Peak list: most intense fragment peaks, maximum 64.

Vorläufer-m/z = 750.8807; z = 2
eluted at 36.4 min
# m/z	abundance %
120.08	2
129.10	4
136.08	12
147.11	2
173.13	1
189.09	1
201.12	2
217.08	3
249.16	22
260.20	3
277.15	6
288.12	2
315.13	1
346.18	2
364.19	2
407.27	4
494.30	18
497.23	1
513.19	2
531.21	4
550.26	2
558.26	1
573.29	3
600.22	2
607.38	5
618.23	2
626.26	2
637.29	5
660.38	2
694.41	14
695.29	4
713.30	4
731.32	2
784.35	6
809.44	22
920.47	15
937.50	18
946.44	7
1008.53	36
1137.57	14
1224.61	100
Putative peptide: YLSEAQDSISFLK, 99%
Mods: none
Theoretical neutral mass: 1499.7508 Da
Precursor error: -2.6 ppm
Bonds covered: 11 of 12
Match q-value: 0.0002
Neutral mass: 1499.747 Da
Order taken from the database: Y1-L2
Explained peaks: y1 (147.11), y2 (260.20), y3 (407.27), y4 (494.30), y5 (607.38), y6 (694.41), y7 (809.44), y8 (937.50), y9 (1008.53), y10 (1137.57), y11 (1224.61), b2 (277.15), b3 (364.19), y1-H2O (129.10), y8-NH3 (920.47), b3-H2O (346.18), a2 (249.16), LS-CO internal (173.13), SE-CO internal (189.09), LS internal (201.12), SE internal (217.08), SEA internal (288.12), AQD internal (315.13), imm F (120.08), imm Y (136.08)

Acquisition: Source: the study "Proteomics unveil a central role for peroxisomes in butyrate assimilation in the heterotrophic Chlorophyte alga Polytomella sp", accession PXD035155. The origin of the sample is Polytomella sp. SAG 198.80. Experimental condition: strain: SAG 198.80; material: cells; medium: HBP medium with butyrate (1 gC/L); time: exponential growth phase. Digest: trypsin. The spectra were recorded on Q Exactive HF.